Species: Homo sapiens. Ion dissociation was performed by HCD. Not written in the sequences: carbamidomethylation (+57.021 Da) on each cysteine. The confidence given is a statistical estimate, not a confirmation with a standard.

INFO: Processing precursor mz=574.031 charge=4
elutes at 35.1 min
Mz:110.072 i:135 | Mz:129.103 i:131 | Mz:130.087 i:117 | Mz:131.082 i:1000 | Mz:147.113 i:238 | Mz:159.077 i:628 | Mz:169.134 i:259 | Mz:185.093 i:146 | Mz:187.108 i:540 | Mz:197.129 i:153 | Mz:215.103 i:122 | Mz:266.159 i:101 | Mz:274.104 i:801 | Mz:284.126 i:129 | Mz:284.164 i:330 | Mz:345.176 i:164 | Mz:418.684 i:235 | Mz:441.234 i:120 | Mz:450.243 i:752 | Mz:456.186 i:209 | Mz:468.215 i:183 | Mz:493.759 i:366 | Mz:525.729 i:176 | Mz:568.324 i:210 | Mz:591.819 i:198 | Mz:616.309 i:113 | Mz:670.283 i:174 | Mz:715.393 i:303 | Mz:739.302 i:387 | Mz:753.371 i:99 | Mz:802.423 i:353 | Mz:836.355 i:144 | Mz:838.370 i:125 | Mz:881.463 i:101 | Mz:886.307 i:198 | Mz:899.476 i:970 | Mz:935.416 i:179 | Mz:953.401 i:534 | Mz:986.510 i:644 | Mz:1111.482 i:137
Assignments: Imm-H = 110.07, y1-H2O = 129.10, y1-NH3 = 130.09, a2 = 131.08, y1 = 147.11, b2 = 159.08, internal PV-CO = 169.13, internal SP = 185.09, internal VS = 187.11, internal PV = 197.13, internal DV = 215.10, b3 = 274.10, internal PGE = 284.13, internal PVS = 284.16, y8-H2O++ = 441.23, y8++ = 450.24, y9++ = 493.76, y5 = 568.32, y11++ = 591.82, internal PSFANV = 616.31, y6 = 715.39, y7 = 802.42, y8-H2O = 881.46, y8 = 899.48, y9 = 986.51
Peptide: SADVSGSHSPGEPVSPSFANVHK - 90%
Modified residues: none | Molecular formula: C98H149N29O35 | Calculated monoisotopic mass: 2292.0771 Da | Explained intensity: 74% | Source protein: Protein tyrosine phosphatase domain-containing protein 1 (PTPDC1, A2A3K4) | Protein's organism: Homo sapiens